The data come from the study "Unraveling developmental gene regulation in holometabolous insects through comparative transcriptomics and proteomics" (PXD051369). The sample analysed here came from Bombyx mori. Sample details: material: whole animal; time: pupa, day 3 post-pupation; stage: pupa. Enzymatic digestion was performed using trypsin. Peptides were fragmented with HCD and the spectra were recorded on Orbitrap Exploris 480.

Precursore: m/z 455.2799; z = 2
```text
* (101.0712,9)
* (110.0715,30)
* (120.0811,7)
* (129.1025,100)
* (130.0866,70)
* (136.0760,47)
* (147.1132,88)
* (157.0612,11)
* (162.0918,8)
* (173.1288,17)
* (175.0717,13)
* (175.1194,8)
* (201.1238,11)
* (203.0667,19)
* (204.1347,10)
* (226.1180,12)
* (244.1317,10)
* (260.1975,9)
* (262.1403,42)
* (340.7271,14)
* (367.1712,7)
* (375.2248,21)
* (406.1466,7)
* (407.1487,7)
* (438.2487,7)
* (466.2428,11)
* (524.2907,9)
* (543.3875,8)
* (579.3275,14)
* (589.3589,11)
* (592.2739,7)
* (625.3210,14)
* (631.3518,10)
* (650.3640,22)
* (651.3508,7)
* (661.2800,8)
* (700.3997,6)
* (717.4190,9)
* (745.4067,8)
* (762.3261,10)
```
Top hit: AGTHVLAIK
Est. probability: 99%
Modified residues: none
Molecular formula: C41H72N12O11
Calculated mass: 908.5444 Da
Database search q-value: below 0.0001
Labelled peaks: a2 at 101.0712 | immonium H at 110.0715 | y1-H2O at 129.1025 | y1-NH3 at 130.0866 | y1 at 147.1132 | y2 at 260.1975 | y6²⁺ at 340.7271 | b4 at 367.1712 | a5 at 438.2487 | b5 at 466.2428 | y5 at 543.3875 | b6 at 579.3275 | b7 at 650.3640